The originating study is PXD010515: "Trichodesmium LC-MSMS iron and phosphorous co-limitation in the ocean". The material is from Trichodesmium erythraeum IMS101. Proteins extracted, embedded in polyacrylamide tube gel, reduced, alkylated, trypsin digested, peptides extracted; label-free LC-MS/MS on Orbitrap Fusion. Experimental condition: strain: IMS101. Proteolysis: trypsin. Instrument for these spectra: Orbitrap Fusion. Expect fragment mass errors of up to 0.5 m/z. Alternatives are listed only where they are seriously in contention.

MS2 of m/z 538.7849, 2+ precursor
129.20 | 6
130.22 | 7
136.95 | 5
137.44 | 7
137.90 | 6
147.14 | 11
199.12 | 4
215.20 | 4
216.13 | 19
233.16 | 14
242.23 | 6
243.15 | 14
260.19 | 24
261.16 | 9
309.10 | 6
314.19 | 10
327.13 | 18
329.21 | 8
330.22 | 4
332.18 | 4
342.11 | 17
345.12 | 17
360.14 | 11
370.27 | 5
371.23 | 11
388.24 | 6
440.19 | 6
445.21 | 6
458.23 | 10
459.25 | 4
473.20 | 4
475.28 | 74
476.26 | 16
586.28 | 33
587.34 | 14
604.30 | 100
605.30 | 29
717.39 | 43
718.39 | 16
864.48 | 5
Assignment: (-17.03)-QTFLESQLK, 99%
Molecular formula: C49H77N11O16; Calculated monoisotopic mass: 1075.5550 Da; Mass error: +0.3 ppm; Matched intensity: 75%; Bonds covered: 7 of 8; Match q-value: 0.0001; Protein match: Phycobilisome linker polypeptide (Tery_3909, Q10XT2); Protein positions: 65-73; Protein's organism: Trichodesmium erythraeum; Observed mass: 1075.555 Da; Order not fixed by the main ion series: Q1-T2
Fragment assignments:
129.20 | 6 "y1-H2O"
130.22 | 7 "y1-NH3"
136.95 | 5 "n/a"
137.44 | 7 "n/a"
137.90 | 6 "n/a"
147.14 | 11 "y1"
199.12 | 4 "n/a"
215.20 | 4 "n/a"
216.13 | 19 "n/a"
233.16 | 14 "n/a"
242.23 | 6 "y2-H2O"
243.15 | 14 "y2-NH3"
260.19 | 24 "y2"
261.16 | 9 "n/a"
309.10 | 6 "n/a"
314.19 | 10 "n/a"
327.13 | 18 "n/a"
329.21 | 8 "n/a"
330.22 | 4 "n/a"
332.18 | 4 "a3"
342.11 | 17 "b3-H2O"
345.12 | 17 "n/a"
360.14 | 11 "b3"
370.27 | 5 "y3-H2O"
371.23 | 11 "y3-NH3"
388.24 | 6 "y3"
440.19 | 6 "n/a"
445.21 | 6 "a4"
458.23 | 10 "y4-NH3"
459.25 | 4 "y4-NH3+i"
473.20 | 4 "b4"
475.28 | 74 "y4"
476.26 | 16 "y4+i"
586.28 | 33 "y5-H2O"
587.34 | 14 "n/a"
604.30 | 100 "y5"
605.30 | 29 "y5+i"
717.39 | 43 "y6"
718.39 | 16 "y6+i"
864.48 | 5 "y7"